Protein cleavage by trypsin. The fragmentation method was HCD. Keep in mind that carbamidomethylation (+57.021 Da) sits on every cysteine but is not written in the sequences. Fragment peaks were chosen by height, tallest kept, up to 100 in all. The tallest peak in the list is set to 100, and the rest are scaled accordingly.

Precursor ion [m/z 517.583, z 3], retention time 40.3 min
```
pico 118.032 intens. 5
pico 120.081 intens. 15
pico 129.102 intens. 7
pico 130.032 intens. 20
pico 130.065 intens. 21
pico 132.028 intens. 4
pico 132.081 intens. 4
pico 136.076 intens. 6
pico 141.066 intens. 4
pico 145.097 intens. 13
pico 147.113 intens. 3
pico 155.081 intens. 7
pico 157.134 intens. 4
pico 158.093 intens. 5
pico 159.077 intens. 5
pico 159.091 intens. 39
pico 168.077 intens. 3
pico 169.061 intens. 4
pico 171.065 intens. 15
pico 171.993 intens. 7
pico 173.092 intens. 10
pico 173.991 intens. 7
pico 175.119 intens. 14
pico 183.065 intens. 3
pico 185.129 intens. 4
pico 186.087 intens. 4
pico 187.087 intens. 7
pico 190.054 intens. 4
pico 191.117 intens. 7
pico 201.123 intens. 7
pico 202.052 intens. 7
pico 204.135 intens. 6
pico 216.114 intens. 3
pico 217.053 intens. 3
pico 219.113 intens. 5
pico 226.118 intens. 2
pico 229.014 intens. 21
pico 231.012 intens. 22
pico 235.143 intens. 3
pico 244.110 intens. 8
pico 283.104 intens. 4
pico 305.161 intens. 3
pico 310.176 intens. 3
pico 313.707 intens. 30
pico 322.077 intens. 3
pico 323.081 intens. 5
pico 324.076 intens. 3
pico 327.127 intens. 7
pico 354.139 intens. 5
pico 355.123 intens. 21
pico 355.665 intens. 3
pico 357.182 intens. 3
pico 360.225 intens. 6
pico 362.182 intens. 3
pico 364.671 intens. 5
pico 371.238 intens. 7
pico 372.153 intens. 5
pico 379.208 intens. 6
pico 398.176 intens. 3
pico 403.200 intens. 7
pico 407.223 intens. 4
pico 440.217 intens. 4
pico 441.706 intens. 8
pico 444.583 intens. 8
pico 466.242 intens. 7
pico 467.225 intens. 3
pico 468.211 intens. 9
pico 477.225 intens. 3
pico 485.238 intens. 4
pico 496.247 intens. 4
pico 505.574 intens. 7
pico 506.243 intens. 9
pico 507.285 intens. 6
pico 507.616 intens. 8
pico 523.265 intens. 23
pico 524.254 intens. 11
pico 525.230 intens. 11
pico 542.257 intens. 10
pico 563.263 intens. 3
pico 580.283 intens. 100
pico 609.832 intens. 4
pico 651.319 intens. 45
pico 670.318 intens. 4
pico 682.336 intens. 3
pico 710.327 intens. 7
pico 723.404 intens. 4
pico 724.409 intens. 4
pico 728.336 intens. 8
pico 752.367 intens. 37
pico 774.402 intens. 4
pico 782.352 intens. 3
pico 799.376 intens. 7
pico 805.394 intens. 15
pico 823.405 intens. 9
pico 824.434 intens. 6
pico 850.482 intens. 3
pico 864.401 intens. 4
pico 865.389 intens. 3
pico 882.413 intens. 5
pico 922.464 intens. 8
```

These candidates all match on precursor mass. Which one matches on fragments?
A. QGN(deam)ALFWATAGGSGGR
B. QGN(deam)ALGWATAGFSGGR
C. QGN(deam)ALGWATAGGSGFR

C, that is, QGN(deam)ALGWATAGGSGFR. b and y ions that find a matching peak: 4 for A, 12 for B and 14 for C.

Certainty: fairly high
Ions assigned:
mz,ion
175.119,y1
379.208,y3
466.242,y4
523.265,y5
580.283,y6
651.319,y7
752.367,y8
823.405,y9
186.087,b2
372.153,b4
485.238,b5
542.257,b6
728.336,b7
799.376,b8
305.161,y2-NH3
362.182,y3-NH3
506.243,y5-NH3
563.263,y6-NH3
805.394,y9-H2O
403.200,y9-H2O^2+
496.247,y10-H2O^2+
168.077,b2-H2O
169.061,b2-NH3
283.104,b3-H2O
354.139,b4-H2O
355.123,b4-NH3
467.225,b5-H2O
468.211,b5-NH3
524.254,b6-H2O
525.230,b6-NH3
710.327,b7-H2O
782.352,b8-NH3
882.413,b9-H2O
158.093,a2
145.097,AT-CO internal
155.081,AT-H2O internal
157.134,AL-CO internal
173.092,AT internal
185.129,AL internal
216.114,GW-CO internal
244.110,GW internal
120.081,F immonium
159.091,W immonium